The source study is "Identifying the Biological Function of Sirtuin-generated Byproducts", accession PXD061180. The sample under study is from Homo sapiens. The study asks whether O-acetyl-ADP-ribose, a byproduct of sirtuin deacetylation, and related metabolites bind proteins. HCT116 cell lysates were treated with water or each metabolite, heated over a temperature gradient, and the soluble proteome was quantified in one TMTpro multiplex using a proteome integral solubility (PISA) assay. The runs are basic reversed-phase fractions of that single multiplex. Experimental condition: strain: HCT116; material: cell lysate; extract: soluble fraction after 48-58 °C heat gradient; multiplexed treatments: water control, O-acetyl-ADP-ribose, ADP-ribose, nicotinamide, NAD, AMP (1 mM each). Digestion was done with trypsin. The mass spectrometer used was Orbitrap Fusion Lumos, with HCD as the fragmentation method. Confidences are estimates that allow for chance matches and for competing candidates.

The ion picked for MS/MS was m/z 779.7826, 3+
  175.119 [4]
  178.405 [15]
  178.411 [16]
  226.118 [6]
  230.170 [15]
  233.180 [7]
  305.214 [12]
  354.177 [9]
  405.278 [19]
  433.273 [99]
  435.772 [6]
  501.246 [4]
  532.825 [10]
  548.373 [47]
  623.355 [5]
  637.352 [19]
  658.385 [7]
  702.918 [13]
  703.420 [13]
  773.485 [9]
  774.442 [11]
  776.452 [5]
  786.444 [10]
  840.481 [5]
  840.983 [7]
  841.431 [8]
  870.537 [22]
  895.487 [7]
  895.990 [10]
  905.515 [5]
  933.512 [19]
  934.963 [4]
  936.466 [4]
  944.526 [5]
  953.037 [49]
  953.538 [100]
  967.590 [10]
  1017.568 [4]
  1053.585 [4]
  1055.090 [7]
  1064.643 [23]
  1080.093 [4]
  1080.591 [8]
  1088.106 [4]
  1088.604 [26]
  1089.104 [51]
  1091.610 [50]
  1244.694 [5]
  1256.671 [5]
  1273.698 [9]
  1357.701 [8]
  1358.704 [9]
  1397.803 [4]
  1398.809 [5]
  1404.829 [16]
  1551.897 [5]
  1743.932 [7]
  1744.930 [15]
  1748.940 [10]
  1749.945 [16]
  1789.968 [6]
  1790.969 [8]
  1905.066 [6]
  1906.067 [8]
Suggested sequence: (tmtpro)-QPQQFPSRPPPPQPK(tmtpro)
Confidence in the match: 0.99
Molecular formula: C95[13C]14H171N25[15N]4O27
Error: +0.4 ppm
Share of listed intensity explained: 65%
Backbone bonds with an ion: 9 of 14
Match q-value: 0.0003
From protein: Disintegrin and metalloproteinase domain-containing protein 9 (ADAM9, Q13443)
Protein positions: 782-796
Order not shown by the fragments: P2-Q3, P6-R8, P12-Q13, P14-K15
Matched peaks:
  175.119 [4] <?>
  178.405 [15] <?>
  178.411 [16] <?>
  226.118 [6] <int PQ>
  230.170 [15] <?>
  233.180 [7] <?>
  305.214 [12] <intact tag>
  354.177 [9] <int PQQ>
  405.278 [19] <a1+>
  433.273 [99] <b1+>
  435.772 [6] <y5++>
  501.246 [4] <int PQQF>
  532.825 [10] <y7++>
  548.373 [47] <y2+>
  623.355 [5] <?>
  637.352 [19] <b8++>
  658.385 [7] <b3+>
  702.918 [13] <y10++>
  703.420 [13] <y10++ M+1>
  773.485 [9] <y4+>
  774.442 [11] <?>
  776.452 [5] <y11++>
  786.444 [10] <b4+>
  840.481 [5] <y12++>
  840.983 [7] <y12++ M+1>
  841.431 [8] <?>
  870.537 [22] <y5+>
  895.487 [7] <b13++>
  895.990 [10] <y13-NH3++>
  905.515 [5] <a5+>
  933.512 [19] <b5+>
  934.963 [4] <?>
  936.466 [4] <?>
  944.526 [5] <y14-NH3++>
  953.037 [49] <y14++>
  953.538 [100] <y14++ M+1>
  967.590 [10] <y6+>
  1017.568 [4] <?>
  1053.585 [4] <?>
  1055.090 [7] <?>
  1064.643 [23] <y7+>
  1080.093 [4] <?>
  1080.591 [8] <?>
  1088.106 [4] <?>
  1088.604 [26] <?>
  1089.104 [51] <?>
  1091.610 [50] <?>
  1244.694 [5] <?>
  1256.671 [5] <b8-NH3+>
  1273.698 [9] <b8+>
  1357.701 [8] <?>
  1358.704 [9] <?>
  1397.803 [4] <?>
  1398.809 [5] <?>
  1404.829 [16] <y10+>
  1551.897 [5] <y11+>
  1743.932 [7] <?>
  1744.930 [15] <?>
  1748.940 [10] <?>
  1749.945 [16] <?>
  1789.968 [6] <b13+>
  1790.969 [8] <b13+ M+1>
  1905.066 [6] <y14+>
  1906.067 [8] <y14+ M+1>